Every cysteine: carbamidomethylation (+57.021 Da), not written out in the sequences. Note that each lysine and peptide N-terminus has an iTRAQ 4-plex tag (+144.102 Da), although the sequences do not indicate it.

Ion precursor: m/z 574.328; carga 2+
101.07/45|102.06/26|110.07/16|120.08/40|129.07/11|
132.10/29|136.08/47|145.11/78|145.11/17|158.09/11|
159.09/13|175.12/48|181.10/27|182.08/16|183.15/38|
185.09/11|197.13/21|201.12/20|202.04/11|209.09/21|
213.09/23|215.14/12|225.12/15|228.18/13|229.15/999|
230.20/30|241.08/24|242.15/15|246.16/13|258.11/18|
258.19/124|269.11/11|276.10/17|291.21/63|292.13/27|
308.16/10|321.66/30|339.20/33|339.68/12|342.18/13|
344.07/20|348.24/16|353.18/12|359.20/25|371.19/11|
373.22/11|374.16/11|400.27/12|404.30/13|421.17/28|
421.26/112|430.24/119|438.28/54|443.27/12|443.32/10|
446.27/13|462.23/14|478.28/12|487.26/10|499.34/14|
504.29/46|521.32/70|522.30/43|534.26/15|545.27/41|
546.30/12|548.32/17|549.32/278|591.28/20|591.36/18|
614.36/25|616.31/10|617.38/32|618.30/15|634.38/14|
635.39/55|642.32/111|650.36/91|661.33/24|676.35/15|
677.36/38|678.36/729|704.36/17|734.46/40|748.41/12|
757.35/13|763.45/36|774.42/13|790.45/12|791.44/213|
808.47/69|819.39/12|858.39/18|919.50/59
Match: LYQELQPL, 99%
Modified residues: only the fixed ones
Elemental formula: C51[13C]3H86N11[15N]O15
Source protein: Angiotensin-converting enzyme (Ace, P09470)
Organism: Mus musculus
Neutral mass: 1146.641 Da
Order taken from the database: none
Identified fragments: 132.10 is y1+; 229.15 is y2+; 258.19 is b1+; 421.26 is b2+; 549.32 is b3+; 678.36 is b4+; 791.44 is b5+; 919.50 is b6+; 339.20 is y3-H2O+; 661.33 is b4-NH3+; 774.42 is b5-NH3+; 230.20 is a1+; 521.32 is a3+; 650.36 is a4+; 763.45 is a5+; 242.15 is internal LQ; 258.11 is internal QE; 292.13 is internal YQ; 353.18 is internal QEL-H2O; 371.19 is internal QEL; 421.17 is internal YQE; 534.26 is internal YQEL; 101.07 is immonium Q; 102.06 is immonium E; 136.08 is immonium Y; 145.11 is intact tag

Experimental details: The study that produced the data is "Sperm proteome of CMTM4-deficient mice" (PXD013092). The sample is from Mus musculus. The sample: material: sperm; itraq mix: Cmtm4 knockout and wild type. Proteins were proteolysed with trypsin. MS instrument: Q Exactive.